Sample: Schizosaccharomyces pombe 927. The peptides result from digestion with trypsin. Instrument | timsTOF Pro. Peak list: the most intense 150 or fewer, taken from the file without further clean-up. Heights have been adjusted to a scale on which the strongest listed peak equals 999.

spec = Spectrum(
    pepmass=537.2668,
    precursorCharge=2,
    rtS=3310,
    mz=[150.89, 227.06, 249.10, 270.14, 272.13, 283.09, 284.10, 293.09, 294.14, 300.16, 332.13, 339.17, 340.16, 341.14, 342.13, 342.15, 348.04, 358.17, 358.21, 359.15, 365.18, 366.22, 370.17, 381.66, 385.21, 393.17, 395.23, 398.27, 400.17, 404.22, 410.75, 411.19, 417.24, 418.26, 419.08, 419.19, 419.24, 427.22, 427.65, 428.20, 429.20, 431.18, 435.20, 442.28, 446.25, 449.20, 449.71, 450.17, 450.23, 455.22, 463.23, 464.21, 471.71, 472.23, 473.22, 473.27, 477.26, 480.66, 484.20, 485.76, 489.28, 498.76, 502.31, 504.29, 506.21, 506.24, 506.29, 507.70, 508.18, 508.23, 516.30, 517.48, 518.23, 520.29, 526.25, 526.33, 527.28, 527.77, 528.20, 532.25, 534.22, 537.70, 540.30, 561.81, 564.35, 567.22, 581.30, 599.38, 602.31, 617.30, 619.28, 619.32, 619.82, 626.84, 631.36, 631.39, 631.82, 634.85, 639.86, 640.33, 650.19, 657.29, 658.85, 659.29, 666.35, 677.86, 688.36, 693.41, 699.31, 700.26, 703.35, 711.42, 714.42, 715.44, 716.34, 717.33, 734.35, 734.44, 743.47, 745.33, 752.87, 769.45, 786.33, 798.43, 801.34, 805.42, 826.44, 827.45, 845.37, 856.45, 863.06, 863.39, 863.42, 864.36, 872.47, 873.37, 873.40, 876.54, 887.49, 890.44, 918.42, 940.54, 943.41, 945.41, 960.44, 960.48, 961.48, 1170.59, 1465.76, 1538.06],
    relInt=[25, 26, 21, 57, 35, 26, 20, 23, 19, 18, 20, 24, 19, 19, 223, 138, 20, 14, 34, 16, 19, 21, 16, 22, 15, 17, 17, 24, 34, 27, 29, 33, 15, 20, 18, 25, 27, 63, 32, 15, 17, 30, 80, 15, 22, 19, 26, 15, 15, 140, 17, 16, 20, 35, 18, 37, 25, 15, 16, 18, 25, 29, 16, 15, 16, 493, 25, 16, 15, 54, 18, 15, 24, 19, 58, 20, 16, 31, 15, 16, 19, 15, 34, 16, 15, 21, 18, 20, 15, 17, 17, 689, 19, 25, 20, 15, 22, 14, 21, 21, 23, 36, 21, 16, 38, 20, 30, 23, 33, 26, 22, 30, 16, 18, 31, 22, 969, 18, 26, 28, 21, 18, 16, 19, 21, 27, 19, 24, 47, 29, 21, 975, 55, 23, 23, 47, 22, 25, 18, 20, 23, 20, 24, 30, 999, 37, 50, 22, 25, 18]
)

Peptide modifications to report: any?
No, there is none to report.

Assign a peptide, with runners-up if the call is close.
LPEDIAMER
Match confidence: 0.99

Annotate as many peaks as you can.
mz,ion
435.20,y3
506.24,y4
619.32,y5
734.35,y6
863.39,y7
960.44,y8
455.22,b4
716.34,y6-H2O
717.33,y6-NH3
845.37,y7-H2O
943.41,y8-NH3
471.71,y8-H2O++
427.22,a4
332.13,internal AME
342.13,internal PED
429.20,internal EDIA
526.25,internal PEDIA
657.29,internal PEDIAM

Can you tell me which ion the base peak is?
For m/z 960.44, the assignment is y8: the last 8 residues (PEDIAMER), charge 1+.

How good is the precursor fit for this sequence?
Calculated m/z 537.2684 implies an error of -3.0 ppm.

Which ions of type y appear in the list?
y3, y4, y5, y6, y7 and y8.